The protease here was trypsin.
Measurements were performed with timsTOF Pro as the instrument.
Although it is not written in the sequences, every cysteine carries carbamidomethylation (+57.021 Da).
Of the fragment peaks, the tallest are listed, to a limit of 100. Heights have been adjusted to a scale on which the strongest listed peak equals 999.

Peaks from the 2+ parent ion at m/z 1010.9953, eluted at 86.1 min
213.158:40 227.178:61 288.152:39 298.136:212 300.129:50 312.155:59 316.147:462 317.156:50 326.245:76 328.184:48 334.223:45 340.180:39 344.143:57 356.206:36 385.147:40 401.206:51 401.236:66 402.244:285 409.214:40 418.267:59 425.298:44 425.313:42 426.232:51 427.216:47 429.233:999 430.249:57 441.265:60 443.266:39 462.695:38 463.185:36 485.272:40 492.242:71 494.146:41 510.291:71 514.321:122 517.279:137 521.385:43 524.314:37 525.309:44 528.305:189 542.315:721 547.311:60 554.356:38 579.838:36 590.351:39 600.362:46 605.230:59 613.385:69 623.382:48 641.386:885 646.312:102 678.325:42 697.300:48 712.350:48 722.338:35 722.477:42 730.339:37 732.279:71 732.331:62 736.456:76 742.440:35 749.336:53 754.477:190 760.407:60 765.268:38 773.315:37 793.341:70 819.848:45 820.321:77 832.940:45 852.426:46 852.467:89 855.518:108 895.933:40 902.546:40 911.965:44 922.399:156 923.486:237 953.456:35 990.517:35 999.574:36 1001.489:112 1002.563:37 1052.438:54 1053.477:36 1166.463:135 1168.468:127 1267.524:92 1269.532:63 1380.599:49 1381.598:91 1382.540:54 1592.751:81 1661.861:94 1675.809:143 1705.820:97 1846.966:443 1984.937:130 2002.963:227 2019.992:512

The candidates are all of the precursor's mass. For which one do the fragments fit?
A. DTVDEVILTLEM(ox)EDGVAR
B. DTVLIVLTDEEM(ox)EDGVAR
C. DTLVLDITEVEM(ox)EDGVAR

B
b and y ions with a match: 7 for A, 16 for B and 8 for C.

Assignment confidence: confident
Matched peaks:
m/z 402.24: y4
m/z 517.28: y5
m/z 646.31: y6
m/z 793.34: y7
m/z 922.40: y8
m/z 1166.46: y10
m/z 1267.52: y11
m/z 1380.60: y12
m/z 1592.75: y14
m/z 1705.82: y15
m/z 316.15: b3
m/z 429.23: b4
m/z 542.32: b5
m/z 641.39: b6
m/z 754.48: b7
m/z 855.52: b8
m/z 298.14: b3-18
m/z 524.31: b5-18
m/z 623.38: b6-18
m/z 736.46: b7-18
m/z 288.15: a3
m/z 401.24: a4
m/z 514.32: a5
m/z 213.16: internal VL
m/z 326.25: internal VLI
m/z 425.31: internal VLIV